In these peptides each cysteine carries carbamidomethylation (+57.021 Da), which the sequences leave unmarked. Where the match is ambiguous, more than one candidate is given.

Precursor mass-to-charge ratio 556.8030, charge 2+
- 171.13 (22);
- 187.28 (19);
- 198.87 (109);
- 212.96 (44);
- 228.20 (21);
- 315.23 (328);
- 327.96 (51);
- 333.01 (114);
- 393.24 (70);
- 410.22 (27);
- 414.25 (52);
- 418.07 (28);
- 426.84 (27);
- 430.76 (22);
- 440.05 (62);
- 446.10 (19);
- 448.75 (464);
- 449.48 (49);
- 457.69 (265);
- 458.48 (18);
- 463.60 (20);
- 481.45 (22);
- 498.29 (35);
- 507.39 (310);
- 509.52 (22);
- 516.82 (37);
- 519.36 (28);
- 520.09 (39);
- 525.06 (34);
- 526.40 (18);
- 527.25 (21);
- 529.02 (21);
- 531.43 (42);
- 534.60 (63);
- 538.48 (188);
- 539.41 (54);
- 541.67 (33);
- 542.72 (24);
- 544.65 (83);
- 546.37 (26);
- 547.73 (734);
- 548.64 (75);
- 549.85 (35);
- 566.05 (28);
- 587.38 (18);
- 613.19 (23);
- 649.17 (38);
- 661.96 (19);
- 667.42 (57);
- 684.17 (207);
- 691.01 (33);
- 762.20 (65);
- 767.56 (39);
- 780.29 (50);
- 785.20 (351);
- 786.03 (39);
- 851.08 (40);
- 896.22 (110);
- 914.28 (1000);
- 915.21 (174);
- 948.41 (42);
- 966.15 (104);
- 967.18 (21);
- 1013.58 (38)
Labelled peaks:
b2: 198.87
b3: 327.96
y3: 333.01
y4: 446.10
y8-H2O^2: 448.75
y8^2: 457.69
y9^2: 507.39
precursor-H2O^2: 547.73
b5: 566.05
b6-H2O: 649.17
y6: 684.17
b7-H2O: 762.20
b7: 780.29
y7: 785.20
y7+i: 786.03
y8-H2O: 896.22
y8: 914.28
y8+i: 915.21
b9: 966.15
b9+i: 967.18
Top candidate: VVETHTIGEK (confidence 0.99)
Modifications: none
Elemental formula: C48H81N13O17
Precursor error: +3.7 ppm
Cleavages seen: 8 of 9
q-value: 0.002
Protein: Protein translocase subunit SecA (secA, A0A2T5IMH3)
Position in protein: 642-651
Protein's organism: Trichococcus patagoniensis
Residues the ladder does not order: G8-E9

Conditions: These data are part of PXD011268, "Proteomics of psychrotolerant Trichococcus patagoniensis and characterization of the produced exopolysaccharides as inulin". Sample source (organism): Trichococcus patagoniensis. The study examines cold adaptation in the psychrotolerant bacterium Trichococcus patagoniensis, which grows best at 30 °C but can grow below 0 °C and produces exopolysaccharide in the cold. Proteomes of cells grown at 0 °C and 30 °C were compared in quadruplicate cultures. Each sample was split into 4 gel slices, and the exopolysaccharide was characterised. The sample: strain: DSM 18806T; material: cells; treatment: growth at 0 °C; extract: French press lysate, in-gel tryptic digest; fraction: gel slice a. Cleaved with trypsin. Fragmentation was carried out by CID, with LTQ Orbitrap as the instrument. Fragments were measured at unit resolution, so match them within 0.5 m/z.